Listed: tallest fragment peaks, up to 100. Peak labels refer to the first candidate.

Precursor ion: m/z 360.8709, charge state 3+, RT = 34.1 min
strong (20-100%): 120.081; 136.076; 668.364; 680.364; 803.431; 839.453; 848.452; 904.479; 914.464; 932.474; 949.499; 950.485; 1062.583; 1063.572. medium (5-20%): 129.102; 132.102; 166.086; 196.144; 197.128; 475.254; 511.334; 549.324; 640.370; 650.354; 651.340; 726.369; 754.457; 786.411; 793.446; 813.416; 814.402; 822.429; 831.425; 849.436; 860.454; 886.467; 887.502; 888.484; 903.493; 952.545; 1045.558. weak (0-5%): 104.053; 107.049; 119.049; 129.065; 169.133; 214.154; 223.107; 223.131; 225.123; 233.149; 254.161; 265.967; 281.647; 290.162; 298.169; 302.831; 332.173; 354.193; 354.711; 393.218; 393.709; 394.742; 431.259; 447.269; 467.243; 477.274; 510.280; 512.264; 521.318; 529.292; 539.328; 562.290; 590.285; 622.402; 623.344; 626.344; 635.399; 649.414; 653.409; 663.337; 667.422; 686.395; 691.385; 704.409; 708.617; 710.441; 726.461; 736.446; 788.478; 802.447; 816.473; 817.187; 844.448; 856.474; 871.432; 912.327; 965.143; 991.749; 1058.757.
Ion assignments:
104.053,imm. M
132.102,y1+
136.076,imm. Y
214.154,a2+
225.123,b2-NH3+
233.149,y2+
354.711,y5++
475.254,b7++
512.264,b4-NH3+
529.292,b4+
668.364,b5-NH3+
691.385,y5-NH3+
822.429,y6-NH3+
831.425,b6-NH3+
839.453,y6+
848.452,b6+
932.474,b7-NH3+
949.499,b7+
952.545,y7+
Top candidate: QLMRRYTL, probability 99%
Calculated mass: 1079.5910 Da; Error: -0.1 ppm; Share of listed intensity explained: 33%; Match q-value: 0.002; Measured neutral mass: 1079.591 Da

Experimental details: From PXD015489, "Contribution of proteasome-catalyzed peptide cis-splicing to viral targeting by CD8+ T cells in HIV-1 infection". Sample from Homo sapiens. The peptides under study were measured in the absence of a protease digestion step. Measurements were performed with Orbitrap Fusion Lumos as the instrument.